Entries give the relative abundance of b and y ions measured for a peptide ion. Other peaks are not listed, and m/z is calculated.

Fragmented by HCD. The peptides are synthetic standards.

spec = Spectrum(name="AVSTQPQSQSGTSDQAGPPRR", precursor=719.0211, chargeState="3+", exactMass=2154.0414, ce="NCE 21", peakList={171.113: (100, "b(2)"), 258.145: (40, "b(3)"), 359.193: (20, "b(4)"), 487.251: (160, "b(5)"), 614.805: (20, "y(12)++"), 722.350: (20, "y(14)++"), 786.380: (10, "y(15)++"), 834.906: (1000, "y(16)++"), 898.935: (90, "y(17)++"), 949.459: (60, "y(18)++"), 992.975: (240, "y(19)++")})

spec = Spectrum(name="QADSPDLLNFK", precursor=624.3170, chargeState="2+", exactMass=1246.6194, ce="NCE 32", peakList={147.113: (230, "y(1)"), 200.103: (180, "b(2)"), 294.181: (380, "y(2)"), 315.130: (80, "b(3)"), 402.162: (50, "b(4)"), 408.224: (580, "y(3)"), 423.740: (620, "y(7)++"), 467.256: (70, "y(8)++"), 521.308: (380, "y(4)"), 634.392: (430, "y(5)"), 727.326: (10, "b(7)"), 749.419: (340, "y(6)"), 846.472: (1000, "y(7)"), 933.504: (260, "y(8)"), 1048.531: (400, "y(9)"), 1119.568: (120, "y(10)")})

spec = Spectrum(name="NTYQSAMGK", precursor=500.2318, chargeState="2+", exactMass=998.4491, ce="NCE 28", peakList={147.113: (40, "y(1)"), 204.134: (210, "y(2)"), 216.098: (450, "b(2)"), 311.155: (20, "y(6)++"), 335.175: (130, "y(3)"), 379.161: (80, "b(3)"), 392.687: (100, "y(7)++"), 406.212: (90, "y(4)"), 443.210: (70, "y(8)++"), 493.244: (440, "y(5)"), 621.302: (550, "y(6)"), 784.366: (1000, "y(7)"), 885.413: (70, "y(8)")})

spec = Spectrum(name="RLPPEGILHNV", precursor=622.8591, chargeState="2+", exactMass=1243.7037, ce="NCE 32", peakList={232.129: (100, "y(2)"), 270.192: (90, "b(2)"), 369.188: (280, "y(3)"), 382.227: (20, "b(7)++"), 438.769: (20, "b(8)++"), 482.272: (60, "y(4)"), 488.267: (20, "y(9)++"), 507.298: (390, "b(9)++"), 564.320: (360, "b(10)++"), 593.341: (80, "b(5)"), 650.362: (120, "b(6)"), 652.378: (20, "y(6)"), 763.446: (370, "b(7)"), 876.530: (1000, "b(8)"), 878.473: (10, "y(8)"), 975.526: (90, "y(9)"), 1013.589: (130, "b(9)"), 1088.610: (10, "y(10)")})

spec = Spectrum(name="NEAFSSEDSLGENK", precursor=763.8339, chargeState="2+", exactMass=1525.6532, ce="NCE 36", peakList={147.113: (40, "y(1)"), 244.093: (1000, "b(2)"), 261.156: (250, "y(2)"), 315.130: (610, "b(3)"), 390.198: (40, "y(3)"), 447.220: (380, "y(4)"), 560.304: (150, "y(5)"), 647.336: (210, "y(6)"), 762.363: (130, "y(7)"), 891.405: (80, "y(8)"), 978.437: (180, "y(9)"), 1065.469: (300, "y(10)"), 1212.538: (170, "y(11)"), 1283.575: (110, "y(12)")})

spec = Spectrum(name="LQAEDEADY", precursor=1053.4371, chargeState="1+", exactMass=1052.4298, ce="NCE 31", peakList={182.081: (60, "y(1)"), 242.150: (1000, "b(2)"), 297.108: (110, "y(2)"), 313.187: (560, "b(3)"), 368.145: (50, "y(3)"), 442.230: (150, "b(4)"), 557.257: (170, "b(5)"), 686.299: (50, "b(6)"), 741.257: (50, "y(6)"), 757.336: (40, "b(7)"), 872.363: (40, "b(8)")})

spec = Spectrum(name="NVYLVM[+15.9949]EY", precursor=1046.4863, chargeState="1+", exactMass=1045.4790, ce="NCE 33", peakList={182.081: (10, "y(1)"), 214.119: (440, "b(2)"), 311.124: (30, "y(2)"), 377.182: (1000, "b(3)"), 458.159: (280, "y(3)"), 490.266: (350, "b(4)"), 557.228: (60, "y(4)"), 589.334: (110, "b(5)"), 670.312: (20, "y(5)"), 736.370: (20, "b(6)")})

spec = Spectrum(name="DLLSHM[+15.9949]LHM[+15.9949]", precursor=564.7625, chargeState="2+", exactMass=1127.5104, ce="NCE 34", peakList={166.053: (550, "y(1)"), 229.118: (1000, "b(2)"), 303.112: (300, "y(2)"), 342.202: (120, "b(3)"), 350.649: (150, "y(5)++"), 394.165: (220, "y(6)++"), 416.196: (90, "y(3)"), 429.234: (50, "b(4)"), 450.707: (280, "y(7)++"), 482.239: (110, "b(8)++"), 507.249: (100, "y(8)++"), 563.232: (130, "y(4)"), 566.293: (70, "b(5)"), 700.291: (170, "y(5)"), 713.329: (100, "b(6)"), 787.323: (370, "y(6)"), 826.413: (100, "b(7)"), 900.407: (150, "y(7)"), 963.472: (40, "b(8)")})